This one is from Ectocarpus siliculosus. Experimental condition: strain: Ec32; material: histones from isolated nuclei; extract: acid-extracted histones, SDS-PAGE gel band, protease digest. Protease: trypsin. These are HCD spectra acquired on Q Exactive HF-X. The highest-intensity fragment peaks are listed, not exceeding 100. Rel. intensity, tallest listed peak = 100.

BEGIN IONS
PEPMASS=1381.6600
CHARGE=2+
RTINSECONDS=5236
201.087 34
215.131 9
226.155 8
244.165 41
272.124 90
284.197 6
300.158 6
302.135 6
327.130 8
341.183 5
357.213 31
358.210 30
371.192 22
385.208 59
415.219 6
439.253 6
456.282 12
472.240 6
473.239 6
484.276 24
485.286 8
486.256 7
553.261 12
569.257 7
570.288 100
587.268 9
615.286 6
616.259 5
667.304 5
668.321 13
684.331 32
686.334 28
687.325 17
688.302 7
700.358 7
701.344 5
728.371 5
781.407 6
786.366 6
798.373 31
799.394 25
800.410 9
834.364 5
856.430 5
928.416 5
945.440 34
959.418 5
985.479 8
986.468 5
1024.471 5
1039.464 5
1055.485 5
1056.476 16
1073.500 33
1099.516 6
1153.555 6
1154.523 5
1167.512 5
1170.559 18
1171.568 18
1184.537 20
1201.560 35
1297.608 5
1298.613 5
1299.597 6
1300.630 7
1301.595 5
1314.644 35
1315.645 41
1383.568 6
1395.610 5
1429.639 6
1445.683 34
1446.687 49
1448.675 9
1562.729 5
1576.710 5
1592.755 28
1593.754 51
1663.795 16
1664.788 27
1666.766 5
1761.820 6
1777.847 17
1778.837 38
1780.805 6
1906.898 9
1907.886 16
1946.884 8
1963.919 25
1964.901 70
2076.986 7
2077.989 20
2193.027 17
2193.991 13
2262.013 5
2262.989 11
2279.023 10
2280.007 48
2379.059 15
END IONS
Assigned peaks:
ion	m/z
y2	244.165
y3	358.210
y4	473.239
y5	570.288
y6	684.331
y7	798.373
y8	945.440
y9	1073.500
y10	1201.560
y11	1314.644
y12	1445.683
y13	1592.755
y14	1663.795
y15	1777.847
y18	2076.986
y20	2279.023
b2	201.087
b3	272.124
b4	385.208
b5	484.276
b7	686.334
b10	985.479
b11	1099.516
b12	1170.559
b14	1448.675
b20	2193.027
y2-18	226.155
y3-17	341.183
y5-17	553.261
y6-17	667.304
y8-17	928.416
y9-18	1055.485
y9-17	1056.476
y10-17	1184.537
y11-17	1297.608
y17-17	1946.884
y20-17	2262.013
b7-18	668.321
b8-18	781.407
a4	357.213
a5	456.282
AIV internal	284.197
LGE internal	300.158
VSD internal	302.135
NPD internal	327.130
IVSD internal	415.219
b12+i	1171.568
y11-17+i	1298.613
y11+i	1315.645
y12+i	1446.687
y13+i	1593.754
y14+i	1664.788
Candidates, best first:
  AEAIVSDLGENAFMLQQFNNPDNPK - 99%
Chemical formula: C120H184N32O41S
Mass error: +1.3 ppm
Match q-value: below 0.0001
Species: Ectocarpus siliculosus